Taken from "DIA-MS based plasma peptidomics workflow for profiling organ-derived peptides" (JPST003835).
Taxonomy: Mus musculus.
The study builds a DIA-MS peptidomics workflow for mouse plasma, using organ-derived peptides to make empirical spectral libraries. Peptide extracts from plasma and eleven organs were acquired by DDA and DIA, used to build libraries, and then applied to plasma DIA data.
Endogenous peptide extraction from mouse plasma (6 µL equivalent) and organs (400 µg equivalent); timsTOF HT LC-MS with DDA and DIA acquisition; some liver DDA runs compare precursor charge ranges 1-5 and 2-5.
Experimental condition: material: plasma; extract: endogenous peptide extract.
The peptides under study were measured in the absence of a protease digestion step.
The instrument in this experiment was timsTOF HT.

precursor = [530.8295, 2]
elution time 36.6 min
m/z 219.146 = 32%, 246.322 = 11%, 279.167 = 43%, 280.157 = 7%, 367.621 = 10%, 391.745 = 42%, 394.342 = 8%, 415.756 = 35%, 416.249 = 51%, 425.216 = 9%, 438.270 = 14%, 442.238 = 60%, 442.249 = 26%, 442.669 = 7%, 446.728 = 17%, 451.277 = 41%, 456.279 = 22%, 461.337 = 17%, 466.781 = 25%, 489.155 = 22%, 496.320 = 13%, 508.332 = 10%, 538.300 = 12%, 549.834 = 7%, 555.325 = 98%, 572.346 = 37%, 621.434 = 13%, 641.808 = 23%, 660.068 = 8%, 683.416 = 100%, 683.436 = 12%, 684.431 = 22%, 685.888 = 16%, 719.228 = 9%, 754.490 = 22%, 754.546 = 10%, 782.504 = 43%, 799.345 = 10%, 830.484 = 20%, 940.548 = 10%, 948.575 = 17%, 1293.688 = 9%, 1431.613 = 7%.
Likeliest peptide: RGIDIKVFL
Reliability: 95%
Competing matches: none
PTMs: none | Formula: C50H85N13O12 | Theoretical neutral mass: 1059.6441 Da | Error: +0.4 ppm | Cleavages seen: 4 of 8 | Protein's organism: Mus musculus | Precursor neutral mass: 1059.644 Da | Stretches of unproven order: R1-D4, F8-L9
Fragment assignments: y2 at 279.167 | b7²⁺ at 391.745 | y7-NH3²⁺ at 415.756 | b4-NH3 at 425.216 | b4 at 442.238 | b8-H2O²⁺ at 456.279 | b5-NH3 at 538.300 | b5 at 555.325 | b6 at 683.416 | y7-NH3 at 830.484